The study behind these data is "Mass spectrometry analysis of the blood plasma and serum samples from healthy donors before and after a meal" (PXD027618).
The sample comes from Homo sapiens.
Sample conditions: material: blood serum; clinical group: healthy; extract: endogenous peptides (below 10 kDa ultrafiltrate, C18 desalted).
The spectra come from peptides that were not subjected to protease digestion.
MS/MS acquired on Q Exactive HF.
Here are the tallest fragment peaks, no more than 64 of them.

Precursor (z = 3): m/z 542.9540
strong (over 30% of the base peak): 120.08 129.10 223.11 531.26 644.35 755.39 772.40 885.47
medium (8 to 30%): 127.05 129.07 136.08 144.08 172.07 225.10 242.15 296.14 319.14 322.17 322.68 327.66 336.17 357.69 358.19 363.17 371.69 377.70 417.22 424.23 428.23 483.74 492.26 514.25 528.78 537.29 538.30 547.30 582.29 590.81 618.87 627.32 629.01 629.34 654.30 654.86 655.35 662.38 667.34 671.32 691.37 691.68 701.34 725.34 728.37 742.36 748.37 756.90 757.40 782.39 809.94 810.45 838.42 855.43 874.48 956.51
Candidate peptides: {"NGFKSHALQLNNRQ": 0.99}
Mods: none
Calculated monoisotopic mass: 1625.8386 Da
Mass error: +0.9 ppm
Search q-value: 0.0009
Neutral mass: 1625.840 Da
Peaks accounted for: {"417.22": "y3", "531.26": "y4", "644.35": "y5", "322.68": "y5++", "772.40": "y6", "885.47": "y7", "956.51": "y8", "547.30": "y9++", "590.81": "y10++", "654.86": "y11++", "756.90": "y13++", "172.07": "b2", "319.14": "b3", "671.32": "b6", "336.17": "b6++", "742.36": "b7", "371.69": "b7++", "855.43": "b8", "428.23": "b8++", "492.26": "b9++", "129.07": "y1-H2O", "627.32": "y5-NH3", "755.39": "y6-NH3", "582.29": "y10-NH3++", "654.30": "b6-NH3", "327.66": "b6-NH3++", "725.34": "b7-NH3", "363.17": "b7-NH3++", "838.42": "b8-NH3", "483.74": "b9-NH3++", "144.08": "a2", "225.10": "int. SH", "242.15": "int. LQ", "424.23": "int. KSHA", "120.08": "imm. F"}